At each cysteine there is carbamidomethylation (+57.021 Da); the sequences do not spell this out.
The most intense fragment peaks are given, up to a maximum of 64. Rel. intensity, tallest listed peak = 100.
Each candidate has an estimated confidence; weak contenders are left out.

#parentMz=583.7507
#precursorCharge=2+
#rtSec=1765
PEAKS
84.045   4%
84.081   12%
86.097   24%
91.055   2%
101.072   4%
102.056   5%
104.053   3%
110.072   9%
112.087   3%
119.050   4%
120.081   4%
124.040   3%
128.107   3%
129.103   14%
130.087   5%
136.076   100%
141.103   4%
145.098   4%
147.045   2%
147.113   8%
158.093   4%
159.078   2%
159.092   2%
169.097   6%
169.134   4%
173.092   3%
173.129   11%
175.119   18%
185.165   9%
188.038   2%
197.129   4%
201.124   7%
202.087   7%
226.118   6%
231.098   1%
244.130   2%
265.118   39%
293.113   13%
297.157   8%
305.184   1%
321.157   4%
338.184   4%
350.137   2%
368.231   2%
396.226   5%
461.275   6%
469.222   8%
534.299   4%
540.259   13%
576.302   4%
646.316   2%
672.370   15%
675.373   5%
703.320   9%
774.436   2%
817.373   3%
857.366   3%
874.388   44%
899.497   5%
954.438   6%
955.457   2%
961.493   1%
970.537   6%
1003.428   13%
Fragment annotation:
175.119	y1+
338.184	y2+
469.222	y3+
540.259	y4+
703.320	y5+
817.373	y6+
874.388	y7+
1003.428	y8+
293.113	b2+
350.137	b3+
158.093	y1-NH3+
321.157	y2-NH3+
857.366	y7-NH3+
265.118	a2+
84.045	Imm-E-H2O
102.056	Imm-E
104.053	Imm-M
112.087	Imm-R-NH3
136.076	Imm-Y
Peptide: YEGNYAMYR (0.99)
Molecular formula: C52H71N13O16S
Calculated monoisotopic mass: 1165.4862 Da
Mass error: +0.5 ppm
Intensity explained: 55%
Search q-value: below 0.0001
Protein: ABC transporter, ATP-binding protein (MXAN_2407, Q1D9P6)
Precursor neutral mass: 1165.487 Da
Residues whose order the peaks leave open: none
Probable second peptide in the scan: VTVDKDNTTVVDGVGTK/3 at m/z 583.31, with y1+ 147.113, b2+ 201.124, y3+ 305.184, y5+ 461.275, y6+ 576.302, y8+ 774.436

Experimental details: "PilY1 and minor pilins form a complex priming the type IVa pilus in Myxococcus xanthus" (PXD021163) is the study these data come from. The sample material stems from Myxococcus xanthus DK 1622. Experimental condition: strain: DK1622 derivative. Digestion of the proteins employed trypsin. Instrument | Q Exactive.